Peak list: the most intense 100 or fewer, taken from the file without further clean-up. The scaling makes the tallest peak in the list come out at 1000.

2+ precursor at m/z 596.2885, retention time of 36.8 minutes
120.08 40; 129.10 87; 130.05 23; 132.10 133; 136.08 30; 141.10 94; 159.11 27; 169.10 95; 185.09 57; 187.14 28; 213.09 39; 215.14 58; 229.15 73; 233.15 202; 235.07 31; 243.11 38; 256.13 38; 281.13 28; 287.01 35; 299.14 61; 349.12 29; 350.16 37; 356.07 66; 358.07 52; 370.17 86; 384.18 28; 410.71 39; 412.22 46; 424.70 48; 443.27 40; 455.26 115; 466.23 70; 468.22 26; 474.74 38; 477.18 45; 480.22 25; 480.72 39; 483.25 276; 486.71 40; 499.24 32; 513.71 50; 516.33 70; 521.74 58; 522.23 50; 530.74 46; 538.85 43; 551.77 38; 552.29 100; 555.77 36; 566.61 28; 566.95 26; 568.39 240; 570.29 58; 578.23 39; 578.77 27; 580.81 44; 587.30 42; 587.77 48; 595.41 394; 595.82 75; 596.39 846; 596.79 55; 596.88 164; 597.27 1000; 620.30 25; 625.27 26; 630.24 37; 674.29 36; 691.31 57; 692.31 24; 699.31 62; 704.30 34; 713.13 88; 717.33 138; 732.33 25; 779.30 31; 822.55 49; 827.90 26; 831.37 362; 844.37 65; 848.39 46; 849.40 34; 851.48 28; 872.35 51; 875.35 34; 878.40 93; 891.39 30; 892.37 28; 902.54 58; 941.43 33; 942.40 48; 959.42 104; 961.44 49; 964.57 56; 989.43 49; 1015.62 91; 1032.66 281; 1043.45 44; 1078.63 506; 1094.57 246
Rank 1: APSNLSM(ox)NQTL (confidence 99%)
Mods: oxidation on M7
Molecular formula: C48H82N14O19S
Calculated mass: 1190.5601 Da
Precursor error: +1.9 ppm
Share of listed intensity explained: 26%
Bond coverage: 9 of 10
Species: Homo sapiens
Identified fragments: 132.10 is y1, 141.10 is a2, 169.10 is b2, 215.14 is y2-18, 233.15 is y2, 256.13 is b3, 281.13 is int. PSN-18, 299.14 is int. PSN, 349.12 is int. SM(ox)N, 370.17 is b4, 412.22 is int. PSNL, 455.26 is a5, 466.23 is b5-17, 477.18 is int. SM(ox)NQ, 483.25 is b5, 552.29 is b6-18, 570.29 is b6, 691.31 is y6-18, 692.31 is y6-18 isotope, 699.31 is b7-18, 717.33 is b7, 831.37 is b8, 942.40 is b9-17, 959.42 is b9, 1043.45 is b10-17

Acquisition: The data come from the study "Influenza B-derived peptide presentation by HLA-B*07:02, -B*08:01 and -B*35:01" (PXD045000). The sample is from Homo sapiens. Sample details: strain: C1R.B*07:02; material: B-lymphoblastoid cells; genotype: transfected with HLA-B*07:02; treatment: uninfected; extract: HLA class I peptides immunopurified with W6/32 antibody; fraction: pool 4. The experiment did not involve protease digestion of the sample. The mass spectrometer was Q Exactive.